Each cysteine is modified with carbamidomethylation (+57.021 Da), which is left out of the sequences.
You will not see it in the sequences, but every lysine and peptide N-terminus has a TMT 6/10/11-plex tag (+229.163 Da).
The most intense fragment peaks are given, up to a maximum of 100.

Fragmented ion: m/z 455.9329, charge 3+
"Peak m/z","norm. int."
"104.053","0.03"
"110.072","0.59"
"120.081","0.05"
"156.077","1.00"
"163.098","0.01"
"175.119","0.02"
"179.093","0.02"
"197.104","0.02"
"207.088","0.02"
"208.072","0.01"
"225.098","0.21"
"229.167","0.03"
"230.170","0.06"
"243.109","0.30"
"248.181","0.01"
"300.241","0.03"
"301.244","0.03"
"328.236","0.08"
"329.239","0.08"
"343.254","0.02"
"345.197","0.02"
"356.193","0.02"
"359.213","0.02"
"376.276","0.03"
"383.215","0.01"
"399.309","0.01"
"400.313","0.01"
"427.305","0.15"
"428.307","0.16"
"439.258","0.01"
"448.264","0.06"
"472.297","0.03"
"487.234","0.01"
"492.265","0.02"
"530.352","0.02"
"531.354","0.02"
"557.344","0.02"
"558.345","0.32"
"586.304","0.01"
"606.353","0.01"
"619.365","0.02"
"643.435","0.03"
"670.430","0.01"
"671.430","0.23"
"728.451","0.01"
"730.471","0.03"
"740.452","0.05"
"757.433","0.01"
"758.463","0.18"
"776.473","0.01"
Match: LEFENQK (0.55) / EIFQNEK (0.05)
Measured neutral mass: 1364.777 Da
What each peak is, taking the likeliest candidate: 120.081 (immonium F) | 230.170 (whole tag) | 343.254 (b1) | 376.276 (y1) | 472.297 (b2) | 619.365 (b3)

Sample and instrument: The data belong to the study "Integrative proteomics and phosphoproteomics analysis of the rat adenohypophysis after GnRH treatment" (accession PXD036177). The sample analysed here came from Rattus norvegicus. The protease here was trypsin. Acquisition: HCD on Q Exactive HF.